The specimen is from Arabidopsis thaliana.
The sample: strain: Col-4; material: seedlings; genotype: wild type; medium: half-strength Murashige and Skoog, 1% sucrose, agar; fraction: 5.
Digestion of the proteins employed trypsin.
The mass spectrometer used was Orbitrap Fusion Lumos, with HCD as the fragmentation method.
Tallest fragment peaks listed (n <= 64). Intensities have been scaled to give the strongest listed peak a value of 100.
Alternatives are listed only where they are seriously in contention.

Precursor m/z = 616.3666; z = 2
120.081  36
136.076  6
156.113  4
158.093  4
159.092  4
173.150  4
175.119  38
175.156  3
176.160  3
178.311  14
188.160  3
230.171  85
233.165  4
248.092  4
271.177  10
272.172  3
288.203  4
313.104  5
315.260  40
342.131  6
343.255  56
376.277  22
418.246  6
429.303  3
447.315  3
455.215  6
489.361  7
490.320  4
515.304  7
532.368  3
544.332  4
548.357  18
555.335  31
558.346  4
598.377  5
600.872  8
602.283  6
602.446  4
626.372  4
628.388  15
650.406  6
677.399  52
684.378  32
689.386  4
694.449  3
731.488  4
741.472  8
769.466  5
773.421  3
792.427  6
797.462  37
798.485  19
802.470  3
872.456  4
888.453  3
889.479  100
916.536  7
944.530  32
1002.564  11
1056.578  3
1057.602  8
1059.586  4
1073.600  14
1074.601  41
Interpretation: (tmt)-LPDELFIR
ID confidence: confident
PTMs: a TMT 6/10/11-plex tag on the N-terminus | Explained intensity: 69% | Bonds covered: 7 of 7 | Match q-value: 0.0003 | Neutral mass: 1230.719 Da | Residues the ladder does not order: none
Explained peaks:
175.119 → y1+
288.203 → y2+
548.357 → y4+
677.399 → y5+
792.427 → y6+
889.479 → y7+
343.255 → b1+
555.335 → b3+
684.378 → b4+
797.462 → b5+
944.530 → b6+
158.093 → y1-NH3+
271.177 → y2-NH3+
418.246 → y3-NH3+
872.456 → y7-NH3+
315.260 → a1+
769.466 → a5+
916.536 → a6+
342.131 → int PDE
455.215 → int PDEL
602.283 → int PDELF
120.081 → immonium F
230.171 → tag ion